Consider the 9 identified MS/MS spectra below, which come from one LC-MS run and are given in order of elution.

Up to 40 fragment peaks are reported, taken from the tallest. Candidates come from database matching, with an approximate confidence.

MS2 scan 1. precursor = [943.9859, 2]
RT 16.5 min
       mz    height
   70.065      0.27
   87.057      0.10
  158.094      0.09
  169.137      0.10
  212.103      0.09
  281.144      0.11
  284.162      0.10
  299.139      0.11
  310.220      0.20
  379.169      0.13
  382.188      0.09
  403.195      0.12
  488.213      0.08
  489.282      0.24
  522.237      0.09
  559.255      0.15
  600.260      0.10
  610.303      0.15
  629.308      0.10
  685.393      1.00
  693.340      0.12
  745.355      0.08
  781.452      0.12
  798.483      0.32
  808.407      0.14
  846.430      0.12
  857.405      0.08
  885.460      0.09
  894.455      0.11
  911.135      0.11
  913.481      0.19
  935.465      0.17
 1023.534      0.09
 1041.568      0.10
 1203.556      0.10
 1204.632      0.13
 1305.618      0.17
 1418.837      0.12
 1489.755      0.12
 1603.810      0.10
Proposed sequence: VPSGGPSTYQDIPVSNIR (confident, 99%)
Annotated peaks:
| m/z | ion |
|---|---|
| 70.065 | imm(P) |
| 87.057 | imm(N) |
| 158.094 | y1-NH3 |
| 169.137 | a2 |
| 212.103 | internal GGP |
| 284.162 | b3 |
| 299.139 | internal PSGG |
| 489.282 | y4 |
| 685.393 | y6 |
| 781.452 | y7-NH3 |
| 798.483 | y7 |
| 885.460 | y17-H2O++ |
| 894.455 | y17++ |
| 913.481 | y8 |
| 935.465 | prec-NH3++ |
| 1023.534 | y9-H2O |
| 1041.568 | y9 |
| 1204.632 | y10 |
| 1489.755 | y13 |
| 1603.810 | y15 |

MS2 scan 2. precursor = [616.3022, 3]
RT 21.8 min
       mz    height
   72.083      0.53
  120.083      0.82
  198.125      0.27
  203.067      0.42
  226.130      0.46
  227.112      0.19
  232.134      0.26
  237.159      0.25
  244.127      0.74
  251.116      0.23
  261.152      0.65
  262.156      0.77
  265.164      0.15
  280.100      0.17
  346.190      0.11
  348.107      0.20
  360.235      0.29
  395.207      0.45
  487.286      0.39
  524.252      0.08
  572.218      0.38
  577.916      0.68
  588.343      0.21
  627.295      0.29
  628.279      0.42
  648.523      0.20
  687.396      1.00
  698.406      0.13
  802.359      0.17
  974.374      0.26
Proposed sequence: GIHSEMFSDGVVDLVNK (confident, 99%)
Annotated peaks:
| m/z | ion |
|---|---|
| 72.083 | imm(V) |
| 120.083 | imm(F) |
| 203.067 | internal SD |
| 237.159 | y4++ |
| 244.127 | y2-NH3 |
| 261.152 | y2 |
| 360.235 | y3 |
| 395.207 | b4 |
| 524.252 | b5 |
| 588.343 | y5 |
| 687.396 | y6 |
| 802.359 | b7 |

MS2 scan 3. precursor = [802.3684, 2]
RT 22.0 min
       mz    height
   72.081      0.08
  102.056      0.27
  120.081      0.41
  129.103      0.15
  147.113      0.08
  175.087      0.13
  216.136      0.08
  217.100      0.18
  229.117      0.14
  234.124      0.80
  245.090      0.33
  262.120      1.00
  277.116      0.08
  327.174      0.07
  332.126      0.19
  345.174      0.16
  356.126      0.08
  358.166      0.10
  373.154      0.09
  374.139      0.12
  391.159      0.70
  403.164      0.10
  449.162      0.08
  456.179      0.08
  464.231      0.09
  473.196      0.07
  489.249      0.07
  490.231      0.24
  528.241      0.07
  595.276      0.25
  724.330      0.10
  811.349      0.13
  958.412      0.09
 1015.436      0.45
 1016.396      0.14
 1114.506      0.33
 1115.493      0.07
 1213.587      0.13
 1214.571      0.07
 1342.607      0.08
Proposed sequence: NFEVVGFSEMTESK (confident, 99%)
Annotated peaks:
| m/z | ion |
|---|---|
| 72.081 | imm(V) |
| 102.056 | imm(E) |
| 120.081 | imm(F) |
| 129.103 | y1-H2O |
| 147.113 | y1 |
| 216.136 | y2-H2O |
| 229.117 | internal EV |
| 234.124 | a2 |
| 245.090 | b2-NH3 |
| 262.120 | b2 |
| 277.116 | internal FE |
| 345.174 | y3-H2O |
| 373.154 | b3-H2O |
| 374.139 | b3-NH3 |
| 391.159 | b3 |
| 449.162 | internal SEMT |
| 464.231 | y4 |
| 473.196 | b4-NH3 |
| 490.231 | b4 |
| 595.276 | y5 |
| 724.330 | y6 |
| 811.349 | y7 |
| 958.412 | y8 |
| 1015.436 | y9 |
| 1114.506 | y10 |
| 1115.493 | y10 13C |
| 1213.587 | y11 |
| 1214.571 | y11 13C |
| 1342.607 | y12 |

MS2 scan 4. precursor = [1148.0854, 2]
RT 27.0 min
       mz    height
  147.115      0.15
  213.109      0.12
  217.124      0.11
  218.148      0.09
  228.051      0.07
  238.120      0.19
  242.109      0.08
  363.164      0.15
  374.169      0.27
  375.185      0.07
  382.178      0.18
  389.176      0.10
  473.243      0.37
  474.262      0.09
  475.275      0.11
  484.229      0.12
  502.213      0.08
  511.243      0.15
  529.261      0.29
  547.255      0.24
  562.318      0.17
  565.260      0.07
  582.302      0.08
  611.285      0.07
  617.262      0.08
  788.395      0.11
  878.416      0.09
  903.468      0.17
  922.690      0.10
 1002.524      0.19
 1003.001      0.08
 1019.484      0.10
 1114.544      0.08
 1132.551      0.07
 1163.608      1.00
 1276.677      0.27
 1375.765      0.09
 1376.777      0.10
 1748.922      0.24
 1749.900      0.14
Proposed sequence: FGSPSAPFEVIPYNNLSSLQK (confident, 99%)
Annotated peaks:
| m/z | ion |
|---|---|
| 147.115 | y1 |
| 242.109 | internal GSP |
| 374.169 | internal PFE |
| 389.176 | b4 |
| 473.243 | internal PFEV |
| 475.275 | y4 |
| 529.261 | b6-H2O |
| 547.255 | b6 |
| 562.318 | y5 |
| 582.302 | y10++ |
| 903.468 | y8 |
| 1002.524 | y18++ |
| 1019.484 | b10 |
| 1114.544 | b11-H2O |
| 1132.551 | b11 |
| 1163.608 | y10 |
| 1276.677 | y11 |
| 1375.765 | y12 |
| 1376.777 | y12 13C |
| 1748.922 | y15 |
| 1749.900 | y15 13C |

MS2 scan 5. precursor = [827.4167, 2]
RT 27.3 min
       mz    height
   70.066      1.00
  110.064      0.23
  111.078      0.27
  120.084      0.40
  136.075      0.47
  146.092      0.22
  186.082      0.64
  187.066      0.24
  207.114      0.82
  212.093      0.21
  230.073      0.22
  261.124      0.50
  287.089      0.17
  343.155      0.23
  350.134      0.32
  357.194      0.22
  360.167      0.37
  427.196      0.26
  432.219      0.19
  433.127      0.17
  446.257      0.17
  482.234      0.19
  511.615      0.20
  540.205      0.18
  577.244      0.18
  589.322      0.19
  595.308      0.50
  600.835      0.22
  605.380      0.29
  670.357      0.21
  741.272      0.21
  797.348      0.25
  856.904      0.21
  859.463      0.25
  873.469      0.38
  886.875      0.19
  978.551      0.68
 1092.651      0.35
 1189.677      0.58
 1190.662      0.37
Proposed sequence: YADDPNPYLLFGIR (probable, 90%)
Annotated peaks:
| m/z | ion |
|---|---|
| 70.066 | imm(P) |
| 136.075 | imm(Y) |
| 207.114 | a2 |
| 350.134 | b3 |
| 605.380 | y5 |
| 1092.651 | y9 |
| 1189.677 | y10 |
| 1190.662 | y10 13C |

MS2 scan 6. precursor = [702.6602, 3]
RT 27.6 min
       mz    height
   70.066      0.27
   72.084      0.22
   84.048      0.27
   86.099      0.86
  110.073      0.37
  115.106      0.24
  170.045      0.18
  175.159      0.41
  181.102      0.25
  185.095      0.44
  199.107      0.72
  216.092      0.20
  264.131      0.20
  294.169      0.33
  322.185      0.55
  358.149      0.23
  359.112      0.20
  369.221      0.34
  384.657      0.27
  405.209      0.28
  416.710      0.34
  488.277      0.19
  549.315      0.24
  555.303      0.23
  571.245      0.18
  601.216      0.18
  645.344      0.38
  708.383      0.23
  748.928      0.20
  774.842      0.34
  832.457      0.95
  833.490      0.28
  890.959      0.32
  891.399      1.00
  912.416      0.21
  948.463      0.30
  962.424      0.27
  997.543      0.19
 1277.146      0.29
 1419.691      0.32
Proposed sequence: IPDPTYHGYDDPWNIFR (probable, 85%); or other (unlikely, 15%)
Annotated peaks:
| m/z | ion |
|---|---|
| 70.066 | imm(P) |
| 86.099 | imm(L/I) |
| 110.073 | imm(H) |
| 322.185 | y2 |
| 358.149 | internal YHG |
| 405.209 | b4-H2O |
| 549.315 | y4 |
| 571.245 | b10-H2O++ |
| 832.457 | y6 |
| 1419.691 | y11 |

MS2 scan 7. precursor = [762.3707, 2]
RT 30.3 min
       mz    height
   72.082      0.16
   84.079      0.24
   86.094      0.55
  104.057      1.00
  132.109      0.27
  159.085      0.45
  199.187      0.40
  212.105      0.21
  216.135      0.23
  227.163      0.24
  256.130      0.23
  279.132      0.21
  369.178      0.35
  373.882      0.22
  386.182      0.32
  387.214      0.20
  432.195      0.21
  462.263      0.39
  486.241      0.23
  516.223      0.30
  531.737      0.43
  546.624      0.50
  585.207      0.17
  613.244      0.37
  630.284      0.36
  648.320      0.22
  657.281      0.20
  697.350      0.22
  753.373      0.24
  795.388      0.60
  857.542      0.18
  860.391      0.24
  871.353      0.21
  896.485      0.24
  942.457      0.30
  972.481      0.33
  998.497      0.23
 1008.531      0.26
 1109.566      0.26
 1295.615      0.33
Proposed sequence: MPWTNVFDAALMK (confident, 99%)
Annotated peaks:
| m/z | ion |
|---|---|
| 72.082 | imm(V) |
| 84.079 | imm(K-NH3) |
| 86.094 | imm(L/I) |
| 104.057 | a1 |
| 462.263 | y4 |
| 516.223 | b4 |
| 613.244 | b5-NH3 |
| 630.284 | b5 |
| 648.320 | y6 |
| 753.373 | prec-H2O++ |
| 795.388 | y7 |
| 1008.531 | y9 |
| 1109.566 | y10 |
| 1295.615 | y11 |

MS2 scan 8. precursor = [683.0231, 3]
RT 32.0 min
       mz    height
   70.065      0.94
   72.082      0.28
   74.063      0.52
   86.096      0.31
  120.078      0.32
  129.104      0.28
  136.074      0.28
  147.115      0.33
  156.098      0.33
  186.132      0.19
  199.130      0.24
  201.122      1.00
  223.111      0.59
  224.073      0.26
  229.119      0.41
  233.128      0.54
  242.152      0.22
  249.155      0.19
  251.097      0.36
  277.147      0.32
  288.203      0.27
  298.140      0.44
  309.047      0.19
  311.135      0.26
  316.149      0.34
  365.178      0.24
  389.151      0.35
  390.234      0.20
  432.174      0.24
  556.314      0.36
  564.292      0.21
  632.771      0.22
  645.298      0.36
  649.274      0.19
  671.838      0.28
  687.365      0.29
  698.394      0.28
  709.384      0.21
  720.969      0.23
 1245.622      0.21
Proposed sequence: DLSYLIPYNGNVAAVFYK (probable, 90%)
Annotated peaks:
| m/z | ion |
|---|---|
| 70.065 | imm(P) |
| 72.082 | imm(V) |
| 74.063 | y1++ |
| 86.096 | imm(L/I) |
| 120.078 | imm(F) |
| 129.104 | y1-H2O |
| 136.074 | imm(Y) |
| 147.115 | y1 |
| 201.122 | a2 |
| 229.119 | b2 |
| 242.152 | internal VAA |
| 298.140 | b3-H2O |
| 311.135 | internal FY |
| 316.149 | b3 |
| 390.234 | internal YLI |
| 556.314 | y4 |
| 645.298 | internal PYNGNV |
| 671.838 | y12++ |
| 687.365 | b6-H2O |
| 698.394 | y6 |
| 1245.622 | y11 |

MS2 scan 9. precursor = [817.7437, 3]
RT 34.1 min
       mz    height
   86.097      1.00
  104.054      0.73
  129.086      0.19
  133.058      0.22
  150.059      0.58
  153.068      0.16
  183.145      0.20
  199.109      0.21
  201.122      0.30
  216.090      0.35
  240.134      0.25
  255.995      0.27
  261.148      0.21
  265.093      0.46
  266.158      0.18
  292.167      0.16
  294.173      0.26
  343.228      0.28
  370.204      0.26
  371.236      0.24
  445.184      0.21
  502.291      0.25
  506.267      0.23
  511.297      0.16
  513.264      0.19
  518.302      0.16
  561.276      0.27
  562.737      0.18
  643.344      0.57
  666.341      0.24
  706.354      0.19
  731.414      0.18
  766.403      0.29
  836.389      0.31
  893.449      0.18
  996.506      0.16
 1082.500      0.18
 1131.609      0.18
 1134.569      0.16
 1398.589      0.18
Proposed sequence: ISGLGTNPLSLGMGASGGDKFLLDM (probable, 90%)
Annotated peaks:
| m/z | ion |
|---|---|
| 86.097 | imm(L/I) |
| 104.054 | imm(M) |
| 150.059 | y1 |
| 201.122 | b2 |
| 240.134 | b3-H2O |
| 265.093 | y2 |
| 343.228 | a4 |
| 371.236 | b4 |
| 511.297 | b6-H2O |
| 643.344 | b7 |
| 766.403 | y6 |
| 1082.500 | y10 |
| 1398.589 | y14 |

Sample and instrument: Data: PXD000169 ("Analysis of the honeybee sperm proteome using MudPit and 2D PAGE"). The sample was taken from Apis mellifera. The study catalogues the proteins of honeybee sperm. Sperm was separated from seminal fluid of pooled ejaculates from sexually mature males and analysed by 2D PAGE with LC-MS of spots and by gel-free MudPIT. Recorded for this sample: material: sperm; time: adult male, 2-3 weeks after emergence; method: MudPIT, strong cation exchange then C18, Agilent QTOF. Digestion protease: trypsin.